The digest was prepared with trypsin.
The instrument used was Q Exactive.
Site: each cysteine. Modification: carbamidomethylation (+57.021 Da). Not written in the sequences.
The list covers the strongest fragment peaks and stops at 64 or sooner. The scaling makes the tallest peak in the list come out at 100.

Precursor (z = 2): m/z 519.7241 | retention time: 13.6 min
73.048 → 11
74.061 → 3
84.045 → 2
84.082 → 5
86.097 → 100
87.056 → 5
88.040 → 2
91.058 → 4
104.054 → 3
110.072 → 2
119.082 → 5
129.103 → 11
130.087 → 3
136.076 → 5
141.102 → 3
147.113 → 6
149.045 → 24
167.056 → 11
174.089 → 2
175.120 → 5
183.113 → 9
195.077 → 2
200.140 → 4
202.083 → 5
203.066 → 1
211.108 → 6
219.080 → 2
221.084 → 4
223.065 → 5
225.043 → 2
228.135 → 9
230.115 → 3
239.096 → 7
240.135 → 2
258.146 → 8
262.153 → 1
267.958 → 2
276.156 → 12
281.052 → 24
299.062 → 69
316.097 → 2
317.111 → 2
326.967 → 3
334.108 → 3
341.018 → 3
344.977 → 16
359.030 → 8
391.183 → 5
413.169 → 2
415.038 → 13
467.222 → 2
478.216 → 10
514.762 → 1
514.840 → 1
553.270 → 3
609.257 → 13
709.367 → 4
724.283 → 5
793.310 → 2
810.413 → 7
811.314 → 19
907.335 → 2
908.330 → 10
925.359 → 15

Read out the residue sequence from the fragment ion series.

For precursor m/z 519.7241 and charge 2+: neutral mass 1037.434 Da.

y series, C-terminal end first, starting from the mass of water plus a proton (19.018):
y1 147.113: +128.095 = K
y2 276.156: +129.043 = E
y3 391.183: +115.027 = D
y4 478.216: +87.033 = S
y5 609.257: +131.041 = M
y6 724.283: +115.026 = D
y7 811.314: +87.031 = S
y8 925.359: +114.045 = N
Whole peptide (MH+) minus the last y ion: 113.08 = L/I

Calculated mass 1037.434 Da; matched peptide INSDMSDEK. Caveat: nothing in these steps tells L from I.

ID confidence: 99%
Peak assignments: 86.097: Imm-L/I | 811.314: y7 | 925.359: y8 | 609.257: y5 | 276.156: y2 | 129.103: y1-H2O | 478.216: y4 | 908.330: y8-NH3 | 228.135: b2 | 258.146: y2-H2O | 211.108: b2-NH3 | 147.113: y1 | 84.082: Imm-K-NH3 | 724.283: y6 | 202.083: internal-NS | 87.056: Imm-N | 391.183: y3 | 200.140: a2 | 104.054: Imm-M | 334.108: internal-SDM | 130.087: y1-NH3 | 84.045: Imm-E-H2O | 317.111: internal-NSD | 413.169: b4-NH3 | 174.089: internal-NS-CO | 88.040: Imm-D | 316.097: internal-SDM-H2O | 793.310: y7-H2O | 219.080: internal-MS | 203.066: internal-SD